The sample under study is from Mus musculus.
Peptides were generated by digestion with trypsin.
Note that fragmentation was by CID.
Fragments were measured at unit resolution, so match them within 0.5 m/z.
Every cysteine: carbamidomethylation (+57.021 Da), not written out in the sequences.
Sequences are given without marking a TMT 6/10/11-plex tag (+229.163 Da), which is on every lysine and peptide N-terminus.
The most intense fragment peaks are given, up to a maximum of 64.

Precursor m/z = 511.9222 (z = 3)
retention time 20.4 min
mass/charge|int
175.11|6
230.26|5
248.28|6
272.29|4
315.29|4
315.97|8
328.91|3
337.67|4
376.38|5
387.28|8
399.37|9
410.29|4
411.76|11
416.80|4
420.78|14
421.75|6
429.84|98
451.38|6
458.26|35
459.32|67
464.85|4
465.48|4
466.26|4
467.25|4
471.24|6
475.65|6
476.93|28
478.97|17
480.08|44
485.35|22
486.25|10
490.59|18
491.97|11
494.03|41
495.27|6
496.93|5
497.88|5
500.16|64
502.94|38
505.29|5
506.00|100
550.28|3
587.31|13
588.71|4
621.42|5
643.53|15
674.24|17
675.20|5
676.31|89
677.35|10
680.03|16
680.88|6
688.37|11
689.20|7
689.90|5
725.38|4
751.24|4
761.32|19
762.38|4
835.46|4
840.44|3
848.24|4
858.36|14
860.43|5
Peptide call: GPEYPSSSTSHR
How sure: near certain
PTMs: only the fixed ones
Molecular formula: C62[13C]4H101N18[15N]O23
Monoisotopic mass: 1532.7422 Da
Mass error: +1.7 ppm
Explained intensity: 49%
From protein: ADP-ribosylation factor-binding protein GGA3 (Gga3, Q8BMI3)
Position in protein: 496-507
Protein's organism: Mus musculus
Neutral mass: 1532.745 Da
Order not fixed by the main ion series: G1-Y4, S10-H11
Annotation:
175.11	y1
399.37	y3
500.16	y4
587.31	y5
674.24	y6
337.67	y6^2
761.32	y7
858.36	y8
429.84	y8^2
676.31	b4
860.43	b6
420.78	y8-H2O^2
485.35	a3
506.00	p-H2O^3
675.20	y6+i
677.35	b4+i
762.38	y7+i